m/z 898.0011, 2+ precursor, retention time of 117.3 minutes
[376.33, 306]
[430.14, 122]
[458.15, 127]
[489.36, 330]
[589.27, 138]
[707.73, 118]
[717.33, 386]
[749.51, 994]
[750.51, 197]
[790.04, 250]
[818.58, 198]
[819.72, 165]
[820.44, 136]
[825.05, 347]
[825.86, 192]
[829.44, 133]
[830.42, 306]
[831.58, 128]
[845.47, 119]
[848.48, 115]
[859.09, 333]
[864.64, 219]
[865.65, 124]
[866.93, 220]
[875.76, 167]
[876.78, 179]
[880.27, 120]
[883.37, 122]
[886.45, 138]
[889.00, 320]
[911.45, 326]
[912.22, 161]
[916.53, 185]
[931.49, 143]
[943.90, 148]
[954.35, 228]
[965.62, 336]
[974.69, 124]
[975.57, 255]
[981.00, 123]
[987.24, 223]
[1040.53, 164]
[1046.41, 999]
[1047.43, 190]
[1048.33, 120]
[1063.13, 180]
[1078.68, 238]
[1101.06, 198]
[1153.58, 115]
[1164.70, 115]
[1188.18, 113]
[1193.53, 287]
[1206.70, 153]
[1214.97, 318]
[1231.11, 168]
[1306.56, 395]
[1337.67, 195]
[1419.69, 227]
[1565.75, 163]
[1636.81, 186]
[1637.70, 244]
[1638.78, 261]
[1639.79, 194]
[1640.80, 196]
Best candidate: (+229.16)-C(+125.05)MQLTDFILK(+229.16)
Match confidence: 0.99
Alternative assignments: none
Formula: C76[13C]8H137N15[15N]2O21S2 | Monoisotopic mass: 1793.9825 Da | Error: +2.8 ppm | Matched intensity: 48% | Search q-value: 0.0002 | Order taken from the database: none
Matched peaks:
[376.33, 306] y1
[430.14, 122] a1
[458.15, 127] b1
[489.36, 330] y2
[589.27, 138] b2
[707.73, 118] unassigned
[717.33, 386] b3
[749.51, 994] y4
[750.51, 197] y4 13C
[790.04, 250] unassigned
[818.58, 198] unassigned
[819.72, 165] unassigned
[820.44, 136] unassigned
[825.05, 347] unassigned
[825.86, 192] unassigned
[829.44, 133] unassigned
[830.42, 306] b4
[831.58, 128] b4 13C
[845.47, 119] unassigned
[848.48, 115] unassigned
[859.09, 333] unassigned
[864.64, 219] y5
[865.65, 124] y5 13C
[866.93, 220] unassigned
[875.76, 167] unassigned
[876.78, 179] unassigned
[880.27, 120] unassigned
[883.37, 122] unassigned
[886.45, 138] unassigned
[889.00, 320] parent-H2O(2+)
[911.45, 326] unassigned
[912.22, 161] unassigned
[916.53, 185] unassigned
[931.49, 143] b5
[943.90, 148] unassigned
[954.35, 228] unassigned
[965.62, 336] y6
[974.69, 124] unassigned
[975.57, 255] unassigned
[981.00, 123] unassigned
[987.24, 223] unassigned
[1040.53, 164] unassigned
[1046.41, 999] b6
[1047.43, 190] b6 13C
[1048.33, 120] unassigned
[1063.13, 180] unassigned
[1078.68, 238] y7
[1101.06, 198] unassigned
[1153.58, 115] unassigned
[1164.70, 115] unassigned
[1188.18, 113] unassigned
[1193.53, 287] b7
[1206.70, 153] y8
[1214.97, 318] unassigned
[1231.11, 168] unassigned
[1306.56, 395] b8
[1337.67, 195] y9
[1419.69, 227] b9
[1565.75, 163] unassigned
[1636.81, 186] unassigned
[1637.70, 244] unassigned
[1638.78, 261] unassigned
[1639.79, 194] unassigned
[1640.80, 196] unassigned

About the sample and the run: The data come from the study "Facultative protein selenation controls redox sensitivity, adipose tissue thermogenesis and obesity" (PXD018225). Organism: Mus musculus. The study developed a mass spectrometric method to detect selenium incorporated into proteins in place of sulfur, focusing on thermogenic adipose tissue in mice. It examined facultative selenocysteine incorporation at cysteine sites such as UCP1 C253 and the effect of dietary selenium supplementation. Protease used: trypsin. Data were collected with CID fragmentation on LTQ Orbitrap Velos. MS2 resolution: low (0.5 m/z tolerance).